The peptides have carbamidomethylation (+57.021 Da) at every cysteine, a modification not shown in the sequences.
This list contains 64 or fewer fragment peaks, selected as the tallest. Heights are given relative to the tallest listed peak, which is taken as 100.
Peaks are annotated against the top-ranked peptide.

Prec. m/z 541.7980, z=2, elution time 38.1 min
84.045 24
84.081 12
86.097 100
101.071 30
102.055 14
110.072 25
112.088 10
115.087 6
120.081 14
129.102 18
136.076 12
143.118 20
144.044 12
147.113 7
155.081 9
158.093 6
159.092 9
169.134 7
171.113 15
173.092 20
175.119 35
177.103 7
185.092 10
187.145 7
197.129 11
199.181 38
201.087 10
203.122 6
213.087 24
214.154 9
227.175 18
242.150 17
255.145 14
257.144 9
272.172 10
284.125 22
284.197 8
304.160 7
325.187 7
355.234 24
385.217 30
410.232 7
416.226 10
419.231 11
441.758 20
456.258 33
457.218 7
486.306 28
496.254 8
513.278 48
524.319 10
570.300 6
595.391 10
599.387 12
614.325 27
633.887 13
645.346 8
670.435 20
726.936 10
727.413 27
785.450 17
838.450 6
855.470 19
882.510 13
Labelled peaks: {"86.097": "immonium L/I", "175.119": "y(1)", "486.306": "y(4)", "84.045": "immonium E-H2O", "284.125": "internal PDA", "670.435": "y(6)", "173.092": "a(2)", "441.758": "y(8)^2", "785.450": "y(7)", "255.145": "y(2)-NH3", "102.055": "immonium E", "882.510": "y(8)", "599.387": "y(5)", "201.087": "b(2)", "272.172": "y(2)", "112.088": "immonium R-NH3", "158.093": "y(1)-NH3"}
Potential peptides:
* AEPDAITLPR - 99%
Mods: none
Molecular formula: C47H79N13O16
Mass error: +4.3 ppm
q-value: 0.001
Source protein: Uncharacterized protein (OGH68_22440, A0ABY6IDB7)
Protein positions: 156-165
Protein's organism: Streptomyces peucetius
Residues whose order the peaks leave open: A1-E2, T7-L8
Probably mixed in: IIQLTPPGSR, 2+, precursor 541.32. Ions: b(2) 227.175, b(3) 355.234, y(4) 416.226, y(5) 513.278, y(6) 614.325, y(7) 727.413, y(8) 855.470

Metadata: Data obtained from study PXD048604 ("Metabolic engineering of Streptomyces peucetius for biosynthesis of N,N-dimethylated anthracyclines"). The sample originates from Streptomyces peucetius subsp. caesius. Cleaved with trypsin. Acquisition: HCD on Q Exactive HF.